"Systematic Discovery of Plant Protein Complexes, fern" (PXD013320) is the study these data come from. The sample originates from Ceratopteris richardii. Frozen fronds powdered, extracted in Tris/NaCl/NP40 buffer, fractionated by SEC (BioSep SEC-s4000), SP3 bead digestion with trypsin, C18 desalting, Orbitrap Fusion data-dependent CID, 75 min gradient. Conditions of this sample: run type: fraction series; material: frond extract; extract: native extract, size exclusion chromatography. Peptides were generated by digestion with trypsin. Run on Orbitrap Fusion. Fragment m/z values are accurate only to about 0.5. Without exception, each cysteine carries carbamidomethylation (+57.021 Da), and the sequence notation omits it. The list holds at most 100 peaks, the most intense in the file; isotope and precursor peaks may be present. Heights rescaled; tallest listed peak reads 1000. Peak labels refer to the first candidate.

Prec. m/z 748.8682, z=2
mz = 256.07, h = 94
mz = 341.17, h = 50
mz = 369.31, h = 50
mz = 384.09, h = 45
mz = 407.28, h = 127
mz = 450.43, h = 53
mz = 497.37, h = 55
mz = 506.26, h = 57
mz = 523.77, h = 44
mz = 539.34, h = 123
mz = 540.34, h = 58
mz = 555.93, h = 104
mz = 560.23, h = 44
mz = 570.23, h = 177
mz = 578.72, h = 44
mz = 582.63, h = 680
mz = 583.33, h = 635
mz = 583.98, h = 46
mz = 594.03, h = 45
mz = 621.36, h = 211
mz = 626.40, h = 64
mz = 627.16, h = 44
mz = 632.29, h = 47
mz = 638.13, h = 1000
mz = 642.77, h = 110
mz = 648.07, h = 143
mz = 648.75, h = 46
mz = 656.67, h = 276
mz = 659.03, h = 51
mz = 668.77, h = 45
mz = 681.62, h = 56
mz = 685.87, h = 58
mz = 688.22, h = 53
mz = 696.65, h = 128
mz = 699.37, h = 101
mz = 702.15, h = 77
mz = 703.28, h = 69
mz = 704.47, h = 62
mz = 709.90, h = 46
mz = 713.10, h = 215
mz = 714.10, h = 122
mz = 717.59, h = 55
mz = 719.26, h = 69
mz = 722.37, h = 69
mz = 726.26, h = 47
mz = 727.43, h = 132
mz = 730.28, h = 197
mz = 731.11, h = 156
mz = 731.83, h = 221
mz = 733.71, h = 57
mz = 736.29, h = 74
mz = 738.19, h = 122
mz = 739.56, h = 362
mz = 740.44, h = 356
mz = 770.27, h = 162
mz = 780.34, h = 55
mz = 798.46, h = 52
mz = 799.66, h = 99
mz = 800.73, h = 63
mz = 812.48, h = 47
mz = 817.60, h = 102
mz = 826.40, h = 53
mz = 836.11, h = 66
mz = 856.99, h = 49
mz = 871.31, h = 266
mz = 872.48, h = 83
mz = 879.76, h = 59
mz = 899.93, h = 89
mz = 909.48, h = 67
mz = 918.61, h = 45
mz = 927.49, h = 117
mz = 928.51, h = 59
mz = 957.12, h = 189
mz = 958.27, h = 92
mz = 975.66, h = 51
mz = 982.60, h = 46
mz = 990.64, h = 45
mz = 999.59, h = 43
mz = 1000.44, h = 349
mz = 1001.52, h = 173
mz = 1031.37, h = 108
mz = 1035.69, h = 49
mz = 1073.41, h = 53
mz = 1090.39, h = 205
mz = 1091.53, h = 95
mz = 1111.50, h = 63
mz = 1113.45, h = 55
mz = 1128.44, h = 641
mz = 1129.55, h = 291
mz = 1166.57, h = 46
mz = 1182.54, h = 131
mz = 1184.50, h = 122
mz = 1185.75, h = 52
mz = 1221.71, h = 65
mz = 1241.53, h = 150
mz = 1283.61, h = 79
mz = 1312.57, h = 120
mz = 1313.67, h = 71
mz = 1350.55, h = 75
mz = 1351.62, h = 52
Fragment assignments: 407.28 y3 +MEK, 570.23 y4 +Y, 770.27 y6 +AE, 871.31 y7 +T, 1000.44 y8 +E, 1128.44 y9 +Q, 1241.53 y10 +I, 621.36 y10^2, 1312.57 y11 +A, 256.07 b3 +ALA, 369.31 b4 +I, 497.37 b5 +Q, 626.40 b6 +E, 727.43 b7 +T, 798.46 b8 +A, 927.49 b9 +E, 1090.39 b10 +Y, 1350.55 b12 +ME, 1111.50 y9-NH3, 780.34 b8-H2O, 909.48 b9-H2O, 1073.41 b10-NH3, 341.17 a4, 699.37 y5 or a7, 739.56 parent-H2O^2, 872.48 y7 13C, 928.51 b9 13C, 1001.52 y8 13C, 1091.53 b10 13C, 1129.55 y9 13C, 1313.67 y11 13C, 1351.62 b12 13C
Candidate peptides:
* ALAIQETAEYMEK (very high, 99%)
Formula: C65H105N15O23S | Monoisotopic mass: 1495.7228 Da | Precursor error: -0.7 ppm | Protein match: Histidine decarboxylase (KP509_17G003300, A0A8T2SSD4) | Protein's organism: Ceratopteris richardii